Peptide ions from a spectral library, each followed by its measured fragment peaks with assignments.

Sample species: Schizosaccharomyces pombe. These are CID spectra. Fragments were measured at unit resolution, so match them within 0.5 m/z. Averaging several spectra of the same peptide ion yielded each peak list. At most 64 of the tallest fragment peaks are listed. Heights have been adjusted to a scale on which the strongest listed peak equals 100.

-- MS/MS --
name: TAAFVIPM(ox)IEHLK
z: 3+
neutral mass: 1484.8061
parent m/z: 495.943
# Mass	height	ion
145.1	2	a2
173.0	6	b2
199.2	2
244.1	2	b3
318.0	2
391.1	2	b4
395.2	2
410.4	2
431.1	2
433.5	2
438.7	4
442.1	13	y7^2+
442.8	6
451.3	2
460.3	5
461.1	3
462.5	2
464.2	2
465.2	2
469.1	2
472.8	3
474.0	2
475.0	4
475.8	2
477.3	6
478.2	7
479.9	3
481.0	3
483.9	4
484.8	3
486.3	10
487.3	7
488.0	2
489.9	2
527.5	2
548.4	15	y9^2+
549.6	3
561.2	4
562.2	2
565.4	2
583.4	2
584.9	3
585.2	2
588.5	2
598.2	2
601.3	2
603.6	3
604.5	3
606.0	2
608.0	2
617.1	3
622.0	22	y10^2+
622.6	11
623.1	7
625.7	2
628.5	2
636.9	3
651.5	2
657.5	100	y11^2+
658.7	5
693.2	3
764.4	2
883.5	9	y7
884.5	3	y7 iso1
P(correct): 0.99

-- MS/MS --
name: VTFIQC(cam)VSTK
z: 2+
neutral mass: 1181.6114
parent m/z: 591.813
# Mass	height	ion
201.1	11	b2
233.1	7
248.2	7	y2
282.2	6
285.2	7
330.3	20	b3-H2O
335.2	42	y3
348.0	8
415.2	7
433.3	18	a4
434.5	13
435.2	25
461.3	18	b4
475.5	6
491.9	84	y8^2+
493.4	13
533.4	7
538.0	8
539.0	14
541.8	19
542.5	16	y9^2+
550.2	7
551.5	6
556.7	31
558.6	6
560.5	10
561.4	9
565.0	31
565.5	59
566.8	7
569.6	7
570.3	7
571.2	9
572.3	8
573.7	65
575.3	8
576.3	6
577.3	11	y5-NH3
579.3	18
580.4	14
582.1	71
583.0	100	precursor-H2O^2+
584.0	13
606.4	14
608.3	7
632.2	6
633.4	8
634.4	7
704.4	6	y6-H2O
705.4	10
718.7	6
722.4	98	y6
723.5	22	y6 iso1
769.4	22
830.4	13	b7-H2O
831.5	6
835.3	52	y7
836.5	13
848.5	27	b7
849.5	8	b7 iso1
898.4	9
982.4	96	y8
983.5	26	y8 iso1
985.5	13
P(correct): 0.99

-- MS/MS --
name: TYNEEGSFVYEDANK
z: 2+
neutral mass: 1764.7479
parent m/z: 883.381
# Mass	height	ion
447.4	19
576.3	24	y5
580.3	9
619.3	9	b5-H2O
637.3	28	b5
676.4	9
708.4	8
722.3	7	y6-NH3
723.4	12
739.3	100	y6
740.4	13	y6 iso1
742.6	15
746.1	8
749.3	8
751.5	23	y13^2+
765.4	28
766.3	21
821.0	7
838.4	47	y7
839.4	10	y7 iso1
847.8	13
856.6	9
865.7	46
866.4	17
874.5	21	precursor-H2O^2+
892.5	7
910.4	7	b8-H2O
911.7	9
912.5	17
913.5	7
983.5	8
985.4	34	y8
986.5	9	y8 iso1
991.9	8
992.4	15
993.6	7
999.5	7	a9
1009.4	19	b9-H2O
1010.4	18
1027.4	18	b9
1056.4	9
1072.6	20	y9
1111.3	14
1113.6	9
1129.4	77	y10
1130.6	20	y10 iso1
1155.7	7
1172.4	10	b10-H2O
1173.5	9
1190.4	8	b10
1227.6	9
1240.5	7	y11-H2O
1258.5	33	y11
1259.5	11	y11 iso1
1284.5	12
1285.7	7
1301.6	9	b11-H2O
1302.5	8
1319.3	12
1387.6	17	y12
1434.5	9	b12
1501.6	16	y13
1502.6	7	y13 iso1
1505.3	9
P(correct): 0.99

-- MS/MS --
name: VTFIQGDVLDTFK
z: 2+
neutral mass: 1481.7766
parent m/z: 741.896
# Mass	height	ion
285.2	5
330.2	12	b3-H2O
348.2	6	b3
395.3	10	y3
433.3	11	a4
461.4	11	b4
503.0	8
510.3	36	y4
511.7	7
568.5	5	y10^2+
571.5	5	b5-H2O
572.4	6	b5-NH3
589.4	14	b5
623.4	20	y5
633.0	5
633.5	8
642.0	32	y11^2+
669.4	4
687.9	5
692.3	6
698.4	5
703.5	9
707.0	9
709.4	7
711.4	5
715.2	12
720.1	10
720.9	7
722.5	11	y6
723.5	12
724.3	13
727.5	5
729.5	7
730.3	5
732.1	13
733.1	27	precursor-H2O^2+
733.8	4
761.3	5	b7
837.5	13	y7
842.5	4	b8-H2O
858.0	4
860.5	10	b8
891.3	4
894.4	100	y8
895.5	19	y8 iso1
930.8	5
934.0	4
955.6	7	b9-H2O
973.5	19	b9
974.6	6	b9 iso1
980.6	5
990.3	12
1004.5	9	y9-H2O
1005.5	31	y9-NH3
1006.4	8	y9-NH3 iso1
1022.5	57	y9
1023.5	13	y9 iso1
1055.3	9
1088.5	8	b10
1135.5	22	y10
1136.6	5	y10 iso1
1189.7	5	b11
1282.5	11	y11
1283.6	4	y11 iso1
P(correct): 0.99